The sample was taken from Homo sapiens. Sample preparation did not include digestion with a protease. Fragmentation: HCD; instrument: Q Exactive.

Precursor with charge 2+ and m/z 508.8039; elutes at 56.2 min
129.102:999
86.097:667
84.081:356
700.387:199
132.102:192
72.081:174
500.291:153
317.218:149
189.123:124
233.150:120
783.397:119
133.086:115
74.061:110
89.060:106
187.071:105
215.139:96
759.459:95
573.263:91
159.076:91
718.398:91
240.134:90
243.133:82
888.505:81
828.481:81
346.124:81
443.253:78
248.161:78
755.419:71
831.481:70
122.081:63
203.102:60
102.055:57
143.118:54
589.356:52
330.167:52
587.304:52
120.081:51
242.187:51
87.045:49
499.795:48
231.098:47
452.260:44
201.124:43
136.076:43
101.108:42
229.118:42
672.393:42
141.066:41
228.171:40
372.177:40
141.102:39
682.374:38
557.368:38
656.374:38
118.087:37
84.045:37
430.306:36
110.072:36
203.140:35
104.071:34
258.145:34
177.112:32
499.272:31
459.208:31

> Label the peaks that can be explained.
y(1) at 132.10, y(2) at 189.12, y(3) at 317.22, y(4) at 430.31, y(7) at 759.46, y(8) at 888.51, b(2) at 258.15, b(5) at 587.30, b(6) at 700.39, b(7) at 828.48, b(8) 2+ at 443.25, b(2)-H2O at 240.13, b(6)-H2O at 682.37, a(1) at 101.11, a(6) at 672.39, precursor-H2O 2+ at 499.80, precursor-NH3 2+ at 500.29, SEL internal at 330.17, ESE internal at 346.12, ESEL internal at 459.21, immonium E-H2O at 84.05, immonium K-NH3 at 84.08, immonium L/I at 86.10, immonium E at 102.06

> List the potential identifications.
1. KESELLKGL - 99%

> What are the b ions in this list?
b2, b5, b6, b7 and b8.

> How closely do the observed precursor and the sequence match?
Theory gives m/z 508.8030; the error is then +1.9 ppm.

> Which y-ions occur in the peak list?
y1, y2, y3, y4, y7 and y8.